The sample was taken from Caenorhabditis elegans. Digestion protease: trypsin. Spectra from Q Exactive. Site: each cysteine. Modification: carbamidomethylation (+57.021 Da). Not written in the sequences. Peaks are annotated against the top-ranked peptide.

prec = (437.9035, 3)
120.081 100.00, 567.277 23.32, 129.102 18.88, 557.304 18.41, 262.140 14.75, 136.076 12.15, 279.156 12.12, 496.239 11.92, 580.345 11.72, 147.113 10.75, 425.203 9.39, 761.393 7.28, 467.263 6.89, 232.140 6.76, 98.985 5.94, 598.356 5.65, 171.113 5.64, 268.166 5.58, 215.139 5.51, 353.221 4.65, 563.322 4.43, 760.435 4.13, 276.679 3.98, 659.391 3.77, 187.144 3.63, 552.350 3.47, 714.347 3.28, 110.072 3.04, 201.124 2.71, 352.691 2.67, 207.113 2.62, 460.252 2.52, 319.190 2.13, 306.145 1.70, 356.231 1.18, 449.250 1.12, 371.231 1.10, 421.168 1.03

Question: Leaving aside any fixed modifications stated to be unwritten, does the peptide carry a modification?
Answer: None.

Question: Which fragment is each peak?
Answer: {"147.113": "y1", "262.140": "y2", "425.203": "y3", "496.239": "y4", "567.277": "y5", "714.347": "y6", "371.231": "b3", "598.356": "b5", "129.102": "y1-H2O", "353.221": "b3-H2O", "467.263": "b4-H2O", "580.345": "b5-H2O", "215.139": "a2", "306.145": "internal AAY", "356.231": "internal LKN", "120.081": "imm(F)", "136.076": "imm(Y)"}

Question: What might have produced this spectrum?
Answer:
1) ELKNIFAAYDK, firm